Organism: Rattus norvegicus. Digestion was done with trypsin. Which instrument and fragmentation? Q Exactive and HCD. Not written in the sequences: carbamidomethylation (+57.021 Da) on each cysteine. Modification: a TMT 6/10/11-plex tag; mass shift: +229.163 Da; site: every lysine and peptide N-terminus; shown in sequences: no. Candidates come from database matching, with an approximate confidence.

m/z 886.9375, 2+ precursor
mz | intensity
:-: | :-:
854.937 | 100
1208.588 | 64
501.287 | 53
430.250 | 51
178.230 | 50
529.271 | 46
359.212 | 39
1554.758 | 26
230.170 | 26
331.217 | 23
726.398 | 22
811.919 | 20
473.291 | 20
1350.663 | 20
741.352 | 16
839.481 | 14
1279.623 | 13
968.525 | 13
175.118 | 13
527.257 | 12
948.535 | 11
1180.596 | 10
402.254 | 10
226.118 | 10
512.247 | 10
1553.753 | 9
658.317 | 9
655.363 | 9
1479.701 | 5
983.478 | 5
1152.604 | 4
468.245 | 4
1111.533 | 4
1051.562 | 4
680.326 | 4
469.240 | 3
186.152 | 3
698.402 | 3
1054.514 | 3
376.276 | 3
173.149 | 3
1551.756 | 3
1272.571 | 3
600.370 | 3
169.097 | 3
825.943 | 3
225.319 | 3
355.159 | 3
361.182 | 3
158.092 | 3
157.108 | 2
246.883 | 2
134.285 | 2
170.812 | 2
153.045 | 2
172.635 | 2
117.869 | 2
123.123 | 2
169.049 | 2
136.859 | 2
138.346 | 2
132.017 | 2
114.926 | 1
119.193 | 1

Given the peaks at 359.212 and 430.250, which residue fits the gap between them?
A residue mass of 71.037, that of alanine (A), matches the observed gap of 71.038.

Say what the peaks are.
mz,ion
175.118,y1
361.182,y3
529.271,y5
658.317,y6
359.212,b1
430.250,b2
501.287,b3
655.363,b5
726.398,b6
839.481,b7
968.525,b8
157.108,y1-H2O
158.092,y1-NH3
512.247,y5-NH3
741.352,y7-CH4SO
983.478,y9-CH4SO
1054.514,y10-CH4SO
1111.533,y11-CH4SO
1208.588,y12-CH4SO
1279.623,y13-CH4SO
1350.663,y14-CH4SO
1051.562,b9-CH4SO
1180.596,b10-CH4SO
331.217,a1
402.254,a2
473.291,a3
698.402,a6
854.937,precursor-CH4SO 2+
169.097,int AP
226.118,int APG
355.159,int EPAG
468.245,int PGALE
230.170,tag ion

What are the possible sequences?
EAAPGALEM[Oxidation]EPAGER (confidence 0.99)

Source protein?
Hepatoma-derived growth factor variant (Hdgfl1, Q7TNX5), residues 251 to 265 (other genes whose proteins hold it: 1).

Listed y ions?
y1, y3, y5 and y6.

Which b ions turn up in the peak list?
b1, b2, b3, b5, b6, b7 and b8.

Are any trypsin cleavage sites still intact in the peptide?
No, none.